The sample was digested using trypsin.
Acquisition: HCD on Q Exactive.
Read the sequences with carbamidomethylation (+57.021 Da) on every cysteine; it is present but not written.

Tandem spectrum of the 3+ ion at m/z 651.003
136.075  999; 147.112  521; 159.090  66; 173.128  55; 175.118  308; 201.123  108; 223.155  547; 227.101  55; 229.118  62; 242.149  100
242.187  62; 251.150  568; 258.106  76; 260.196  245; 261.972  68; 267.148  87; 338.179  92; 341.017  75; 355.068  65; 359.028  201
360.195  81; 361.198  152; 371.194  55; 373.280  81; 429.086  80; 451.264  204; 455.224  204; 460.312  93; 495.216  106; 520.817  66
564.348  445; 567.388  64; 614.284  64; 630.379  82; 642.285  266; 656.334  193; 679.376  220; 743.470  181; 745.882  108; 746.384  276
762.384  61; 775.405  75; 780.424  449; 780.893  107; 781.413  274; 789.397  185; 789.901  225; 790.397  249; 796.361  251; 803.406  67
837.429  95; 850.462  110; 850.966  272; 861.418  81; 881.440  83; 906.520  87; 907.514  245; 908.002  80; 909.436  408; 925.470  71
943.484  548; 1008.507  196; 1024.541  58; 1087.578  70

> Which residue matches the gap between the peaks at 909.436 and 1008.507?
The distance between the peaks is 99.071, which fits the residue mass of valine (V), 99.068.

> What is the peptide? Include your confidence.
* IEHDFPGIVYTDILYR 99%

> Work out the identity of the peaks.
136.075 → immonium Y
943.484 → y7
780.424 → y6
564.348 → y4
909.436 → b8
175.118 → y1
642.285 → b5
796.361 → b7
679.376 → y5
455.224 → b8^2
451.264 → y3
1008.507 → b9
201.123 → int. DI-CO
495.216 → b4
338.179 → y2
925.470 → y7-H2O
229.118 → int. DI
1024.541 → y8-H2O